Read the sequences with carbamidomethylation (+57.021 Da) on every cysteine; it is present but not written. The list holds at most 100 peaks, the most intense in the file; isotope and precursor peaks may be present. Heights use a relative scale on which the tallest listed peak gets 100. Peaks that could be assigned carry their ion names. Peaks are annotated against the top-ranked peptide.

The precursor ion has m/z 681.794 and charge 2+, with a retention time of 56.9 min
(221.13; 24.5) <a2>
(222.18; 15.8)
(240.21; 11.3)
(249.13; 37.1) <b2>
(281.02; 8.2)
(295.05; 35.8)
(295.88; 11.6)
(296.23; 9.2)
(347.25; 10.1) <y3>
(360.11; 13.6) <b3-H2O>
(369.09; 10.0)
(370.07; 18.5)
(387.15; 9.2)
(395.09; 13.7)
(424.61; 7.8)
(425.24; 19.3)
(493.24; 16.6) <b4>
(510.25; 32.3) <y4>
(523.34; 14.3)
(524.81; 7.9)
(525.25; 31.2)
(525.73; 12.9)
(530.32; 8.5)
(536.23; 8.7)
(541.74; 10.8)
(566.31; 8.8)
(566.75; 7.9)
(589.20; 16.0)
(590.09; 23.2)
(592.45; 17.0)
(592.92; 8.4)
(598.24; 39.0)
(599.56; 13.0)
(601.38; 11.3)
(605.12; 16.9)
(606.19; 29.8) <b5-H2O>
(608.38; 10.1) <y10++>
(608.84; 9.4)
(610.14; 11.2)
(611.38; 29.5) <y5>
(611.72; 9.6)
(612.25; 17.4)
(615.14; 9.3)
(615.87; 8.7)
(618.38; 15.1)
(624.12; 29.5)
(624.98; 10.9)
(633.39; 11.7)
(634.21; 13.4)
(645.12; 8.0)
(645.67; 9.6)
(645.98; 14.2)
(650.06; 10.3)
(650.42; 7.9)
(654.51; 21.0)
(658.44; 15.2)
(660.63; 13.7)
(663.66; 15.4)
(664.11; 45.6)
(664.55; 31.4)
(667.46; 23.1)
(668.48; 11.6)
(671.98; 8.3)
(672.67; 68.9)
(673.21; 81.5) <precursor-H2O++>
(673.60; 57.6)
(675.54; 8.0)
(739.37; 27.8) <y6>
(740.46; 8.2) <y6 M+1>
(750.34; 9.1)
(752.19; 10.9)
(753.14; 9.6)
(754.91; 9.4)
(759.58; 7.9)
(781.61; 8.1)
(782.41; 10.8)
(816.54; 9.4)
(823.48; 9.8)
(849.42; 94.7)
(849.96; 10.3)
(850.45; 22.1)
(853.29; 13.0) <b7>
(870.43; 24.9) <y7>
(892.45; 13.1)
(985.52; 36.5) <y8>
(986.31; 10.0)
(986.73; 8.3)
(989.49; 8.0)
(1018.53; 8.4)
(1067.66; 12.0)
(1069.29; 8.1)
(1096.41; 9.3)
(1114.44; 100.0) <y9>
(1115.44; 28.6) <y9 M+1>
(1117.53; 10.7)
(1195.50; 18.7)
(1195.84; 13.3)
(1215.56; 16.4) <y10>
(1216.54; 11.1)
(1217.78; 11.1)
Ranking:
- FTEDMQTYAEK: 0.99
Modifications: none
Formula: C59H87N13O22S
Calculated monoisotopic mass: 1361.5809 Da
Bond coverage: 8 of 10
Species: Prymnesium parvum

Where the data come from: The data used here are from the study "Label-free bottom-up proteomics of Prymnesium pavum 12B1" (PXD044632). This one is from Prymnesium parvum. Sample conditions: strain: 12B1; material: lyophilized cell pellet; extract: tryptic peptides (urea/SDS lysate). Digestion: trypsin. Run on Orbitrap Fusion, fragmented with CID. Low-resolution MS/MS; allow 0.5 m/z on fragment masses.